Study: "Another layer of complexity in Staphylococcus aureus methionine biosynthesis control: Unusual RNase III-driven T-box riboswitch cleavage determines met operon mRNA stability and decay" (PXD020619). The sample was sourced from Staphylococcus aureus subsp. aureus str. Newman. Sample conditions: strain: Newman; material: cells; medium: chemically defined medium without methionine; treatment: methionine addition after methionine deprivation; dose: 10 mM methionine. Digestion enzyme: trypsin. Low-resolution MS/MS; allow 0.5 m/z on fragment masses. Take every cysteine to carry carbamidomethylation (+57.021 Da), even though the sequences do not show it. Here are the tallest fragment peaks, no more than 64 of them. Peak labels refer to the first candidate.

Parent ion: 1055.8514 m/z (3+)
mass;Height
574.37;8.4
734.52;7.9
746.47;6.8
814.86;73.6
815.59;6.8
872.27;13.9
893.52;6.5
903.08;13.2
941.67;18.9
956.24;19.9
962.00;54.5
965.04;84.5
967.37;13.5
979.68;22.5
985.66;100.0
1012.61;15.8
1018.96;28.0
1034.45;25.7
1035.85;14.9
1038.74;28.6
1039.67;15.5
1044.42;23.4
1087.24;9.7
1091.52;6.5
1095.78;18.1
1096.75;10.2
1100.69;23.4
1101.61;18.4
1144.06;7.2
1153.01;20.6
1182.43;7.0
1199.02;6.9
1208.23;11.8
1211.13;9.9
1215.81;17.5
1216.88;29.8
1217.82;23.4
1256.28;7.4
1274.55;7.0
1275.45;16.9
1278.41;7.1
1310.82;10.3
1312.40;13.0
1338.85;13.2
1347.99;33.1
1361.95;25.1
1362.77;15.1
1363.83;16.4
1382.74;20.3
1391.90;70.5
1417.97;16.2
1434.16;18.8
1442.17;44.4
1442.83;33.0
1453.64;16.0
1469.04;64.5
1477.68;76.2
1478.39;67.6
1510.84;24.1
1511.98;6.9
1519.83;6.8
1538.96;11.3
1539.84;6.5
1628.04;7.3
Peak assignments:
y5	574.37
y9	1100.69
y13	1628.04
y13^2	814.86
y14^2 +D	872.27
y18^2	1095.78
y20^2 +EI	1216.88
y21^2 +D	1274.55
y22^2 +F	1347.99
y24^2 +TS	1442.17
y25^2 +A	1477.68
b7	734.52
b24^2	1417.97
b25^2 +A	1453.64
y22-H2O^2	1338.85
b16-H2O^2	893.52
y9 isotope	1101.61
Likeliest peptide: IVATSFDEIFDGKDHKFDYSLYELANK
Certainty: 99%
Next best: none
Matched intensity: 28%; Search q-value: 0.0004; Source protein: ATP-dependent 6-phosphofructokinase (pfkA, A6QHN3); Protein positions: 293-319; Taxon: Staphylococcus aureus